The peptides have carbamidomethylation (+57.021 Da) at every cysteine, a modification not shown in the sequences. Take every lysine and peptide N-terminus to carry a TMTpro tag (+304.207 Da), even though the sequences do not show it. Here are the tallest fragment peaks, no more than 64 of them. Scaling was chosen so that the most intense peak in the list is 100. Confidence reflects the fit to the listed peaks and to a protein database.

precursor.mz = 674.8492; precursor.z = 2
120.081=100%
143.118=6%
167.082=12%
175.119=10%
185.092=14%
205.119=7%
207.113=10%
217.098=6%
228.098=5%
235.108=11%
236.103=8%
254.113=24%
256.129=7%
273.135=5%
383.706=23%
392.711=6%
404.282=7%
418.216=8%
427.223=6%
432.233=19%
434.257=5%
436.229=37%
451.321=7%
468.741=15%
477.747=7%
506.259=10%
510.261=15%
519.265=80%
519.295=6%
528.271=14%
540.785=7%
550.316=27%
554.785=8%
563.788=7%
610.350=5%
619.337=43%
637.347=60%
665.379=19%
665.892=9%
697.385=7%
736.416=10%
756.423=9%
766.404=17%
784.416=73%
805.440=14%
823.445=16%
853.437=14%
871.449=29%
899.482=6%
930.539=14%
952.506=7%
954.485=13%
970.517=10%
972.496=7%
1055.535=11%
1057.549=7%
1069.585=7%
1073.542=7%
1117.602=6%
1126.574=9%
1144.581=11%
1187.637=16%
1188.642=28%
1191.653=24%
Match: SSASFSTTAVS, probability 99%
PTMs: only the fixed ones
Elemental formula: C51[13C]7H94N12[15N]2O22
Error: -0.3 ppm
Intensity explained: 44%
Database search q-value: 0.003
Source protein: Syntaxin-binding protein 1 (Stxbp1, O08599)
Residues: 506-516
Protein's organism: Mus musculus
Neutral mass: 1347.684 Da
Termini: one end was not made by the enzyme
Residues whose order the peaks leave open: S1-A3, V10-S11
Fragment ions: y2+ = 205.119, b3+ = 550.316, b4+ = 637.347, b5+ = 784.416, b6+ = 871.449, b7+ = 972.496, b8+ = 1073.542, b9+ = 1144.581, b4-H2O+ = 619.337, b5-H2O+ = 766.404, b6-H2O+ = 853.437, b7-H2O+ = 954.485, b8-H2O+ = 1055.535, b9-H2O+ = 1126.574, a5+ = 756.423, internal SF-CO = 207.113, internal SF-H2O = 217.098, internal SF = 235.108, immonium F = 120.081

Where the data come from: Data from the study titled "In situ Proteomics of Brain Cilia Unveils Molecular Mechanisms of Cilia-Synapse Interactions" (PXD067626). The specimen is from Mus musculus. Recorded for this sample: extract: streptavidin-enriched biotinylated proteins; fraction: fraction 5. Protein digestion was performed with trypsin. Fragmentation used: HCD.